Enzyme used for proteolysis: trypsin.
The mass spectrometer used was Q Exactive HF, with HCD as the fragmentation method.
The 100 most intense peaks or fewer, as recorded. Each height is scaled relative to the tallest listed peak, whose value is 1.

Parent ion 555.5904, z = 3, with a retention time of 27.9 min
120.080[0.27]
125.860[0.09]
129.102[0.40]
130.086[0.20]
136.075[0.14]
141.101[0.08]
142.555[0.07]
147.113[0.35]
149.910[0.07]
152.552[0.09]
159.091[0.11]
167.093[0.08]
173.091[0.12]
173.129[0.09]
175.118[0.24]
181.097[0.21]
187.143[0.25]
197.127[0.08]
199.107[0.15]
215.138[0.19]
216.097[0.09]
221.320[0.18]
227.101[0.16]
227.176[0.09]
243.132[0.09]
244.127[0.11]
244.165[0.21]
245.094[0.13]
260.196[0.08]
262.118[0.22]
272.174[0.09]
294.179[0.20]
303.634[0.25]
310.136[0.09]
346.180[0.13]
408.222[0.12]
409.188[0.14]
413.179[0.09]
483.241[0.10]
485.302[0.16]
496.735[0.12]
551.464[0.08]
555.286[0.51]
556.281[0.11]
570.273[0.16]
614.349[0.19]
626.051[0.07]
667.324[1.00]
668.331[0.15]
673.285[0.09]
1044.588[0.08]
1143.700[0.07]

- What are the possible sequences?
  M[+15.9949]PEWLSTHPSHGNR
Certainty: very strong

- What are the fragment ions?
  175.118 y1, 346.180 y3, 483.241 y4, 570.273 y5, 667.324 y6, 496.735 y9^2, 245.094 b2, 181.097 b2-64, 413.179 int PEW, 159.091 imm. W, 668.331 y6 13C

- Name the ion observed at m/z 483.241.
  The ion at m/z 483.241 is y4, corresponding to the last 4 residues (HGNR), charge 1+.